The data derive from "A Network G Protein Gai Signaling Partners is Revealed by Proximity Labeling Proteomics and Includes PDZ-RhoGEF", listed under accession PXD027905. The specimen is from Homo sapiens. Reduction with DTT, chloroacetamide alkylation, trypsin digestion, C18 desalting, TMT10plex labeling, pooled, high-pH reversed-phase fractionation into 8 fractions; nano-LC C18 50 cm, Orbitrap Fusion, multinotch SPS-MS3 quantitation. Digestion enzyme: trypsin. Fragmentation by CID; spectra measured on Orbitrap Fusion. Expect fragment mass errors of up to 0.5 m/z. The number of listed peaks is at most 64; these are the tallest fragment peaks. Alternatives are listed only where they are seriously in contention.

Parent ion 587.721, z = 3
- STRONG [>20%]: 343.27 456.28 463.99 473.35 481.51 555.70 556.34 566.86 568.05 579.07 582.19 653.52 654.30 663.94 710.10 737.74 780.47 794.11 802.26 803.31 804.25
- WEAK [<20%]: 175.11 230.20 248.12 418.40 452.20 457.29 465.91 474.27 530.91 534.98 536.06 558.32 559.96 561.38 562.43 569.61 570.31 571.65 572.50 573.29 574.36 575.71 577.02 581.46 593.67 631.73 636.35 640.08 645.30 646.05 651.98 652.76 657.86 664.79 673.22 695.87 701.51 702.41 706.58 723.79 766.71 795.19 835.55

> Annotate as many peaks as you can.
175.11: y(1)+ | 463.99: y(6)++ | 710.10: y(10)++ | 343.27: b(1)+ | 706.58: b(4)+ | 835.55: b(5)+ | 418.40: b(5)++ | 737.74: b(9)++ | 794.11: b(10)++ | 456.28: y(4)+ or b(2)+ | 653.52: y(9)++ or b(7)++

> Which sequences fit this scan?
- (tmt)-LIHLEIK(tmt)PAIR (high, 99%)

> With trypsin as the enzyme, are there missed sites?
None present.

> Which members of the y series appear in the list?
y1, y6 and y10.